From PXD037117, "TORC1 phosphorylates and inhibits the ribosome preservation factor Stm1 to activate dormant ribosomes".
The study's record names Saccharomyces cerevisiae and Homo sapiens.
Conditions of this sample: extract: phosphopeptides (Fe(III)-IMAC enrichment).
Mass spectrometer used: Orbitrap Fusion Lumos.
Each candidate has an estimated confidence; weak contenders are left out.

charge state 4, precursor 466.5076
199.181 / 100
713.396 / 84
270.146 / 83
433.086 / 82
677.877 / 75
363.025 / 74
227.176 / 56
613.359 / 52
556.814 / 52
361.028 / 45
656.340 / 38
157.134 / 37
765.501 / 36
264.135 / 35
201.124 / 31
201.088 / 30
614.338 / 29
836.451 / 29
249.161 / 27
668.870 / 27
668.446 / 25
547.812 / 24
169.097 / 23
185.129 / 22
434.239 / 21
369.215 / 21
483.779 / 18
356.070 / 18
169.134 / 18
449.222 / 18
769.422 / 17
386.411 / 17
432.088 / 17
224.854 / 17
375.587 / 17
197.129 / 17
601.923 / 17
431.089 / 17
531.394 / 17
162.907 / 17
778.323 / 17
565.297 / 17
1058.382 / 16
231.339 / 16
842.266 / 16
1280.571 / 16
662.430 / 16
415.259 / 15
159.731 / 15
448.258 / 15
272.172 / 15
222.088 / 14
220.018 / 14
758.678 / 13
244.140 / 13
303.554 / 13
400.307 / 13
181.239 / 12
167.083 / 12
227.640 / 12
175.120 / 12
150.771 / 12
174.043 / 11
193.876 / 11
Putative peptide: ILLAELEQLKGQGKS(+79.97)R
Match confidence: very high, 99%
Alternatives: n/a
Theoretical neutral mass: 1862.0027 Da
Cleavages seen: 3 of 15
Marked peaks: 175.120 = y1 | 199.181 = a2 | 227.176 = b2 | 244.140 = y2-H3PO4 | 556.814 = y10-H3PO4^2 | 613.359 = y11-H3PO4^2 | 614.338 = y6-H3PO4 | 668.870 = b12^2 | 677.877 = y12-H3PO4^2 | 713.396 = y13-H3PO4^2 | 836.451 = b15-NH3^2